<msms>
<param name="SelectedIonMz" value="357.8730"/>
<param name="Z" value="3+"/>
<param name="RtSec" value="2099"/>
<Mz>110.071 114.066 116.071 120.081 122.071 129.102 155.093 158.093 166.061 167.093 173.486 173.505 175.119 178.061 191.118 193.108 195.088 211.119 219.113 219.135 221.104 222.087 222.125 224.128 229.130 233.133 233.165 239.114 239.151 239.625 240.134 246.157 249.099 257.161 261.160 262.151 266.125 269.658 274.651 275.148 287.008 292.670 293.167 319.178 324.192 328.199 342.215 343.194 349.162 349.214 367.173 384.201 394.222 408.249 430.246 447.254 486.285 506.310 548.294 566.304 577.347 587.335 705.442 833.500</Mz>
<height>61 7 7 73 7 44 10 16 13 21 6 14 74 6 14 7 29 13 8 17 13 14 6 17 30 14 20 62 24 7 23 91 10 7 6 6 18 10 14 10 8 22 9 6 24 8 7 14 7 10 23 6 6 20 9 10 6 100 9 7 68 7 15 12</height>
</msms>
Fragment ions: 110.071 = immonium H, 120.081 = immonium F, 158.093 = y1-NH3, 175.119 = y1, 191.118 = AF-CO internal, 211.119 = a2, 219.113 = AF internal, 221.104 = b2-H2O, 229.130 = y2-NH3, 233.165 = FI-CO internal, 239.114 = b2, 239.625 = b4-NH3²⁺, 246.157 = y2, 257.161 = QK internal, 261.160 = FI internal, 266.125 = HQ internal, 274.651 = b5-H2O²⁺, 324.192 = y8³⁺, 328.199 = QKA internal, 342.215 = y3-NH3, 349.162 = b3-H2O, 367.173 = b3, 394.222 = HQK internal, 506.310 = y4, 548.294 = b5-H2O, 566.304 = b5, 577.347 = y5, 705.442 = y6, 833.500 = y7
Call: THQKAFIAR
Estimated probability: 99%
Also possible: none found
Monoisotopic mass: 1070.5985 Da | Bonds covered: 7 of 8 | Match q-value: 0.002 | Measured neutral mass: 1070.597 Da | Stretches of unproven order: F6-I7

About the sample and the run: Digestion was done with trypsin. Fragmentation = HCD.